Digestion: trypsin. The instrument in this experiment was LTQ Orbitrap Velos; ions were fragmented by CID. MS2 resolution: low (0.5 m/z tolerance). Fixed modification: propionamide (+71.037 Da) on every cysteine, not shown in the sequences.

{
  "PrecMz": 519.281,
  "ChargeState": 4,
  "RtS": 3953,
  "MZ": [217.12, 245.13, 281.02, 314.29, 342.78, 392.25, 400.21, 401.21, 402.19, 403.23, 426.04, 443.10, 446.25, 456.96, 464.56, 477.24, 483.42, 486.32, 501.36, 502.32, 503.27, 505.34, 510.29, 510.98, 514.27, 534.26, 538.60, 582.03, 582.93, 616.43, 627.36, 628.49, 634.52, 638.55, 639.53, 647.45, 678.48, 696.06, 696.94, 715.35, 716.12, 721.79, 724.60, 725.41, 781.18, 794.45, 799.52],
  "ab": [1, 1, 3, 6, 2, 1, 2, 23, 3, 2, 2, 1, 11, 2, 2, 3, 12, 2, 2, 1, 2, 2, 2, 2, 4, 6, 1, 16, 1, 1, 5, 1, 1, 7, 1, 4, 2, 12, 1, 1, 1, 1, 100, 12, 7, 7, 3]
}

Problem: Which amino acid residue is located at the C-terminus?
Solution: Lysine, i.e. K.

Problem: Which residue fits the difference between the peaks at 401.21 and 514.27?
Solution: The two peaks differ by 113.06; this matches leucine or isoleucine (L/I), residue mass 113.08.

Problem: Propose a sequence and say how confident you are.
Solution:
#1 REDILGDISQISEETLKK (99%)

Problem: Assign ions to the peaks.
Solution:
  314.29 b5 2+
  342.78 b6 2+
  400.21 b7 2+
  401.21 b3
  402.19 b3 iso1
  456.96 b8 2+
  483.42 y13 3+
  514.27 b4
  582.03 y10 2+
  627.36 b5
  628.49 b5 iso1
  638.55 y11 2+
  696.06 y12 2+
  724.60 y13 2+
  781.18 y14 2+
  799.52 b7

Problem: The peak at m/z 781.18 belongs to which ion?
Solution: Ion y14 2+ is the peak at m/z 781.18: the last 14 residues (LGDISQISEETLKK), charge 2+.